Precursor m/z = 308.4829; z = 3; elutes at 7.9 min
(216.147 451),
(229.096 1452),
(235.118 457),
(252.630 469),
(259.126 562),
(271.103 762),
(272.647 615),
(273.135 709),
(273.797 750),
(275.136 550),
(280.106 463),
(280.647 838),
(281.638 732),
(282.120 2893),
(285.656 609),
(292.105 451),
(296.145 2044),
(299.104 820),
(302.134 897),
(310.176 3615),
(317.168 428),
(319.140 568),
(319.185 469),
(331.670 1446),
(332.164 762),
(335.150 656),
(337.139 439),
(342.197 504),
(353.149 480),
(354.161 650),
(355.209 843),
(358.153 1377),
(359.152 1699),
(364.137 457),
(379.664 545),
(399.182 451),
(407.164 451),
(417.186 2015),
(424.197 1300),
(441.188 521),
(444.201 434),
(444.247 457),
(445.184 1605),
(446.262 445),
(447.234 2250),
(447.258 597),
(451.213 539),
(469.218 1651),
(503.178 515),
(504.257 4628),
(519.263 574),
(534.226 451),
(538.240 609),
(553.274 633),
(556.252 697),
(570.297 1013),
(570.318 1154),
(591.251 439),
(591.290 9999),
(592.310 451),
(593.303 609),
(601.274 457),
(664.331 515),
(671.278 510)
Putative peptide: NFASGHYK (prob. 99%)
Mods: none | Molecular formula: C42H58N12O12 | Precursor error: -3.1 ppm | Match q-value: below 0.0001 | Protein match: Annexin A10 (ANXA10, Q9UJ72) | Species: Homo sapiens | Order not shown by the fragments: N1-F2, Y7-K8
Ions assigned: y2+ +YK (310.176), y3+ +H (447.234), y4+ +G (504.257), y4++ (252.630), y5+ +S (591.290), y5++ (296.145), y6++ +A (331.670), internal-SGH (282.120), internal-GHY (358.153), internal-SGHY (445.184)

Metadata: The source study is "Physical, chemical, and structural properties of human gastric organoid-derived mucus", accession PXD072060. The study covers Homo sapiens and Sus scrofa domesticus. Enzyme: trypsin. Source instrument: Bruker Daltonics timsTOF series.